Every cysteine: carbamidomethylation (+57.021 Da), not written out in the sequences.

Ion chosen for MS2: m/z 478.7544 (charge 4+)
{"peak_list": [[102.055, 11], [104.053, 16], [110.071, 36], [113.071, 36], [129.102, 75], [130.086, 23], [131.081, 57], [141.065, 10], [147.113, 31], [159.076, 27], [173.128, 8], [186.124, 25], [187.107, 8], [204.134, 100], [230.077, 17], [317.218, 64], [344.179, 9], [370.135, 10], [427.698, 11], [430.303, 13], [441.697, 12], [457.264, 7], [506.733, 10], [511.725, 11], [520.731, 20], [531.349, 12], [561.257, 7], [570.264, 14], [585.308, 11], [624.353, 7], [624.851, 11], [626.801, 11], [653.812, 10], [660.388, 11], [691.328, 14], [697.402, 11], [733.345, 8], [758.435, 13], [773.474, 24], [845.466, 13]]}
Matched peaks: 147.113: y(1)+; 204.134: y(2)+; 317.218: y(3)+; 430.303: y(4)+; 531.349: y(5)+; 660.388: y(6)+; 773.474: y(7)+; 697.402: y(12)++; 585.308: y(15)+++; 159.076: b(2)+; 520.731: b(9)++; 570.264: b(10)++; 626.801: b(11)++; 691.328: b(12)++; 129.102: y(1)-H2O+; 130.086: y(1)-NH3+; 186.124: y(2)-H2O+; 187.107: y(2)-NH3+; 624.353: y(11)-H2O++; 624.851: y(11)-NH3++; 141.065: b(2)-H2O+; 370.135: b(4)-H2O+; 511.725: b(9)-H2O++; 561.257: b(10)-H2O++; 733.345: b(13)-NH3++; 131.081: a(2)+; 230.077: ND internal; 344.179: IET internal; 457.264: IETL internal; 102.055: imm E; 104.053: imm M; 110.071: imm H
Rank 1: GTNDMKQQHVIETLIGK (almost certain)
PTMs: none; Formula: C81H138N24O27S; Calculated monoisotopic mass: 1910.9884 Da; Error: +0.1 ppm; Cleavages seen: 10 of 16; Source protein: T-complex protein 1 subunit epsilon (CCT5, P48643); Residues: 497-513; Protein's organism: Homo sapiens

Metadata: Sample from Homo sapiens. Recorded for this sample: material: ejaculated spermatozoa. Protease used: trypsin. The spectra were recorded with HCD fragmentation.